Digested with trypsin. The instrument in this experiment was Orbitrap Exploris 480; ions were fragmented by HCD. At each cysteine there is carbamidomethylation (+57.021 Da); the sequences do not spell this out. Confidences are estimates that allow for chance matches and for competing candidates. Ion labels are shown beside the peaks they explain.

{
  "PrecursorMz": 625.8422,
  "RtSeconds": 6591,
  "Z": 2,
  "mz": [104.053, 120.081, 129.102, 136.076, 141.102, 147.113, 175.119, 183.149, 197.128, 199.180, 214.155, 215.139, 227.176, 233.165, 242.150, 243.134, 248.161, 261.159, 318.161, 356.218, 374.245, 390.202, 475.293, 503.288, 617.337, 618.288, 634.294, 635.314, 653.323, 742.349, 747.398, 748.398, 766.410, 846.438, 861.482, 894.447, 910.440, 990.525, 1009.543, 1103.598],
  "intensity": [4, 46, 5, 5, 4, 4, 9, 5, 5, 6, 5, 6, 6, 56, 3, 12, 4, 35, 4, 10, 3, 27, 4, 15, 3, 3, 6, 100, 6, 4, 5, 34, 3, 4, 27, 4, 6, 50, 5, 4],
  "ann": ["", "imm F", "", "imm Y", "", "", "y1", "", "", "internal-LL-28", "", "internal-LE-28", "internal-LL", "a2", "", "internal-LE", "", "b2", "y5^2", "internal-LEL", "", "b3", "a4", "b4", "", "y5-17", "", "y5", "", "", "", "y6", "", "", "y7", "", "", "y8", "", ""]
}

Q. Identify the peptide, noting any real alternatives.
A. FLELLPYAER (very strong)

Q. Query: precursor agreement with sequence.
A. The m/z calculates to 625.8426, so the error is -0.7 ppm.

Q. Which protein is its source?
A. DUF3830 family protein (pRL100064, Q1M870, Rhizobium johnstonii), residues 27 to 36.

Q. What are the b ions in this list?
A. b2, b3 and b4.